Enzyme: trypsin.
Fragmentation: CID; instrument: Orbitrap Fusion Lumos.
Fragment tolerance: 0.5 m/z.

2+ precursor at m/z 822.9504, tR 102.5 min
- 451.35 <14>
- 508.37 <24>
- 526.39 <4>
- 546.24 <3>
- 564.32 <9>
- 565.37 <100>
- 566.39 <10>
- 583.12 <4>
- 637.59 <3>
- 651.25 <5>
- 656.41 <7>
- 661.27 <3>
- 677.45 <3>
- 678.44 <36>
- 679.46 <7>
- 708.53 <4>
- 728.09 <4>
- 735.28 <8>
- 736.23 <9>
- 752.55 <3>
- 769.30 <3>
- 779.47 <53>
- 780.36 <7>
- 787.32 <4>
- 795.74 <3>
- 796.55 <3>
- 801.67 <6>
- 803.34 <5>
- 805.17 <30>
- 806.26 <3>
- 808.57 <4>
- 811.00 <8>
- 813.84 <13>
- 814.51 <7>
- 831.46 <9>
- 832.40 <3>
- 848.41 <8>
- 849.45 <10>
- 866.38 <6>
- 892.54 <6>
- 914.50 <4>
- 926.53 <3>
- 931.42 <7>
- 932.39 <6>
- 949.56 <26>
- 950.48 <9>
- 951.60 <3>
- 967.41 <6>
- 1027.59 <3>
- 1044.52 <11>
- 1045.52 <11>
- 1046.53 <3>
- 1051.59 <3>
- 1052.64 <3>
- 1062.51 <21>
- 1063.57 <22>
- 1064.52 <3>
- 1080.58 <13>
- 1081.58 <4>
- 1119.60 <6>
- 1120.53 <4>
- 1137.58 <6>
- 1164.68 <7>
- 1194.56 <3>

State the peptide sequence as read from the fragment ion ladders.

The neutral mass calculated from the precursor m/z 822.9504 and charge 2+ is 1643.886 Da.

y ladder as read from the C-terminus, with water plus a proton (19.018) as the base:
y1 451.35: +432.33 = K(+304.21)
y2 508.37: +57.02 = G
y3 565.37: +57.00 = G
y4 678.44: +113.07 = L/I
y5 779.47: +101.03 = T
y6 892.54: +113.07 = L/I
y7 949.56: +57.02 = G
y8 1063.57: +114.01 = N
y9 1164.68: +101.11 = T
Spacing between the final y ion and MH+: 480.21 = residues not identified by this step

In the b series, reading runs from the N-terminus and begins at a proton (1.007):
b? 866.38: +865.37 = residues not identified by this step
b? 967.41: +101.03 = T
b? 1080.58: +113.17 = L/I
b? 1137.58: +57.00 = G
b? 1194.56: +56.98 = G
Delta mass, final b ion to full peptide (MH+ minus water): 432.32 = K(+304.21)

These singly charged ions give only part of the sequence: [480.21 Da]TNGLTLGGK[TMTpro]. L = Leu or Ile.

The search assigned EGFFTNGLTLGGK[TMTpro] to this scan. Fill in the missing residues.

The gap of 480.21 is EGFF, calculated 480.201.
Calculated mass 1643.884 Da; observed 1643.886 Da.

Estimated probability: 0.99
Annotated peaks: 451.35 (y1), 508.37 (y2), 564.32 (b5-H2O), 565.37 (y3), 566.39 (y3 isotope), 656.41 (y10^2), 678.44 (y4), 679.46 (y4 isotope), 735.28 (b7-H2O), 736.23 (b7-NH3), 779.47 (y5), 780.36 (y5 isotope), 813.84 (precursor-H2O^2), 848.41 (b8-H2O), 849.45 (b8-NH3), 866.38 (b8), 892.54 (y6), 949.56 (y7), 950.48 (y7 isotope), 967.41 (b9), 1062.51 (b10-H2O), 1063.57 (y8), 1064.52 (y8 isotope), 1080.58 (b10), 1081.58 (b10 isotope), 1119.60 (b11-H2O), 1137.58 (b11), 1164.68 (y9), 1194.56 (b12)